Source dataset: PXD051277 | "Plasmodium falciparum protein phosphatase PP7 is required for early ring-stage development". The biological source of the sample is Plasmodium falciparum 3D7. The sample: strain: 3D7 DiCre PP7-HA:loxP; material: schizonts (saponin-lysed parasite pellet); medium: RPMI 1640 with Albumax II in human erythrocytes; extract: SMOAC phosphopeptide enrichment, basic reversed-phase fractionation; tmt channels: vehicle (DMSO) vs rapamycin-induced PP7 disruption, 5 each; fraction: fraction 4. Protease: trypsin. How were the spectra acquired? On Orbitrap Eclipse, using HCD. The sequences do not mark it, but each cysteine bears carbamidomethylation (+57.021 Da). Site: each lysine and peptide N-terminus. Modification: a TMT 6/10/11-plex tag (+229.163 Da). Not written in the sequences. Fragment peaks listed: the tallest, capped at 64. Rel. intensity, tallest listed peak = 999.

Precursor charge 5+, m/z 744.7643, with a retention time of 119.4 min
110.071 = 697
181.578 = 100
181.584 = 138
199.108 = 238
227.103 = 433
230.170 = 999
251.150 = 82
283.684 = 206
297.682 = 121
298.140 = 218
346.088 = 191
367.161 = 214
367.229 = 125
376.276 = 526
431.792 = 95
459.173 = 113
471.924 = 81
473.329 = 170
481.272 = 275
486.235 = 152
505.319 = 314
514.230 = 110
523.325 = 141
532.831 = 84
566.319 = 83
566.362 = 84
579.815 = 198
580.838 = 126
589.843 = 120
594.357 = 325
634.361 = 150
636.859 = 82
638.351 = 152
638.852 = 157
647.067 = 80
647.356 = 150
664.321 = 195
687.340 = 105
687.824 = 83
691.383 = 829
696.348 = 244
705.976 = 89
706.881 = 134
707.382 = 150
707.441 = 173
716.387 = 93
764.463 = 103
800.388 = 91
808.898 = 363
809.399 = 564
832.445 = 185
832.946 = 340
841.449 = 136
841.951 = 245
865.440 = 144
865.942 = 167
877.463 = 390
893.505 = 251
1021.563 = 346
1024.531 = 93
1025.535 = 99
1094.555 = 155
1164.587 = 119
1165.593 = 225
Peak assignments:
- 110.071: immonium H
- 230.170: cleaved tag
- 297.682: b3++
- 346.088: internal DDD
- 367.229: b1
- 376.276: y1
- 431.792: y3++
- 459.173: internal LDDD
- 481.272: b2
- 523.325: y5-H3PO4++
- 566.362: a3
- 579.815: b8++
- 580.838: y6-H3PO4++
- 594.357: b3
- 638.351: y7-H3PO4++
- 638.852: y7-H3PO4++ 13C
- 664.321: y12+++
- 687.340: y7++
- 706.881: y8-H3PO4++
- 707.382: y8-H3PO4++ 13C
- 707.441: b4
- 764.463: b5
- 800.388: b12-NH3++
- 808.898: b12++
- 809.399: b12++ 13C
- 865.440: b13++
- 865.942: b13++ 13C
- 893.505: b6
- 1021.563: b7
First choice: HNIIGEQHLDDDLLSS(+79.97)IHDDNS(+79.97)EKK (50%); HNIIGEQHLDDDLLS(+79.97)SIHDDNS(+79.97)EKK (45%)
Too few site-determining ions to place the modification firmly.
Protein match: Protein DOP1 homolog PFC0245c (PFC0245c, O97239); Protein positions: 351-375; Observed mass: 3718.785 Da